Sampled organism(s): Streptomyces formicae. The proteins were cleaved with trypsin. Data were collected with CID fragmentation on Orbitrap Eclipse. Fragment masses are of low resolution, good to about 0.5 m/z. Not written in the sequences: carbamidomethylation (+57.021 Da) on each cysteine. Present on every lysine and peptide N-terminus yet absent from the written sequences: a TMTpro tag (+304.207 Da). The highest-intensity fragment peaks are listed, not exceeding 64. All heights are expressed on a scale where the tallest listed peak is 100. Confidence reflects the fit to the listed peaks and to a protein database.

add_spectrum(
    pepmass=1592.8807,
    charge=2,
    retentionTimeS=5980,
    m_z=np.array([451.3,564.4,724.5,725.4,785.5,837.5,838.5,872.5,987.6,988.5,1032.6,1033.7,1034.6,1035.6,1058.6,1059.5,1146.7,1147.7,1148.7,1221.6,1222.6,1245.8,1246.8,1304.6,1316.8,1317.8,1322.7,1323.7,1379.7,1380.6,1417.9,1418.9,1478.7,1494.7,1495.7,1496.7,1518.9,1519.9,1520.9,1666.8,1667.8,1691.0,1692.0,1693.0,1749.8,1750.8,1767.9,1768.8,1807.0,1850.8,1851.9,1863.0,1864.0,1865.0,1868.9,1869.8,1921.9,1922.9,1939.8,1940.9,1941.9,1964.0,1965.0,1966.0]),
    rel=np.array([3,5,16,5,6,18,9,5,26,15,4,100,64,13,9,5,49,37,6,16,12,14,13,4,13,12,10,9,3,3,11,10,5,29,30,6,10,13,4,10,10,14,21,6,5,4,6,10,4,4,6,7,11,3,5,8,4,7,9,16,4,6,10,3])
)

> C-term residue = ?
K (lysine).

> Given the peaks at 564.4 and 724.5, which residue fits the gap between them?
A residue mass of 160.0, that of cysteine (C) with carbamidomethylation, matches the observed gap of 160.1.

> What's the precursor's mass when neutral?
Taking the proton mass 1.00728 off the m/z and then multiplying by 2 gives 3183.747 Da.

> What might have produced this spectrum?
VGGGPLSDAYTGDTATTAVLPVLCLK
Est. probability: 0.99

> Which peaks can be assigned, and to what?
{"y1": 451.3, "y2": 564.4, "y3": 724.5, "y3 isotope": 725.4, "b6": 785.5, "y4": 837.5, "y4 isotope": 838.5, "b7": 872.5, "b8": 987.6, "b8 isotope": 988.5, "y6": 1033.7, "y6 isotope": 1034.6, "b9": 1058.6, "b9 isotope": 1059.5, "y7": 1146.7, "y7 isotope": 1147.7, "b10": 1221.6, "b10 isotope": 1222.6, "y8": 1245.8, "y8 isotope": 1246.8, "b11-H2O": 1304.6, "y9": 1316.8, "y9 isotope": 1317.8, "b11": 1322.7, "b11 isotope": 1323.7, "b12": 1379.7, "b12 isotope": 1380.6, "y10": 1417.9, "y10 isotope": 1418.9, "b13": 1494.7, "b13 isotope": 1495.7, "y11": 1518.9, "b15": 1666.8, "b15 isotope": 1667.8, "y13": 1691.0, "b16-H2O": 1749.8, "b16-H2O isotope": 1750.8, "b16": 1767.9, "b17-H2O": 1850.8, "b17-NH3": 1851.9, "y15": 1863.0, "b17": 1868.9, "b18-H2O": 1921.9, "b18-NH3": 1922.9, "b18": 1939.8, "y16": 1964.0}

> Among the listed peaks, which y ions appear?
y1, y2, y3, y4, y6, y7, y8, y9, y10, y11, y13, y15 and y16.